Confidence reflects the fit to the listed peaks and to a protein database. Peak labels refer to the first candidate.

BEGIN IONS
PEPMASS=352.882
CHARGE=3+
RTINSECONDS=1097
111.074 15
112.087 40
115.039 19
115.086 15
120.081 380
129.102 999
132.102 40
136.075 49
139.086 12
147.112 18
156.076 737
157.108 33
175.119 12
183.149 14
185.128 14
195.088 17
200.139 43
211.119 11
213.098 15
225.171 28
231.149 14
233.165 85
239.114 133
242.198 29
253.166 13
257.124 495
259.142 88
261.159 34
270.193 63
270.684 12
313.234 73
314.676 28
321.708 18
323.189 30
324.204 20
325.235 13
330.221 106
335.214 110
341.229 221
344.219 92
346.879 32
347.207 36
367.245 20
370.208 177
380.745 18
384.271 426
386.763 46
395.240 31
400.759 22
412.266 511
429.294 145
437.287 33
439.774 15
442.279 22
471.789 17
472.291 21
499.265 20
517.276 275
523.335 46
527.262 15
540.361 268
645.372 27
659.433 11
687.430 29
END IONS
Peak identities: 112.09: imm R-NH3; 120.08: imm F; 156.08: y1; 185.13: internal-IA; 200.14: internal-AK; 233.17: internal-FI-CO; 239.11: y2-H2O; 242.20: a2; 253.17: b2-NH3; 257.12: y2; 259.14: y4^2; 261.16: internal-FI; 270.19: b2; 270.68: b5^2; 313.23: a3; 314.68: y5-NH3^2; 323.19: y5^2; 324.20: b3-NH3; 335.21: b6-H2O^2; 341.23: b3; 344.22: b6^2; 346.88: parent-H2O^3; 347.21: parent-NH3^3; 370.21: y3; 384.27: a4; 395.24: b4-NH3; 400.76: b7^2; 412.27: b4; 442.28: b8-H2O^2; 499.27: y4-H2O; 517.28: y4; 523.34: b5-NH3; 540.36: b5; 645.37: y5; 659.43: a6; 687.43: b6
Candidate sequences:
  RIAAKFITH | 0.99
Modifications: none
Molecular formula: C49H81N15O11
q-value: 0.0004
Neutral mass: 1055.624 Da
Stretches of unproven order: R1-I2

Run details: Source species: Homo sapiens. Sample conditions: strain: LP-1; material: cell line MHC class I immunopeptides; extract: sequential acetonitrile elution (mix). These peptides were analyzed without prior protease digestion. Tandem mass spectra were obtained on Q Exactive by means of HCD fragmentation.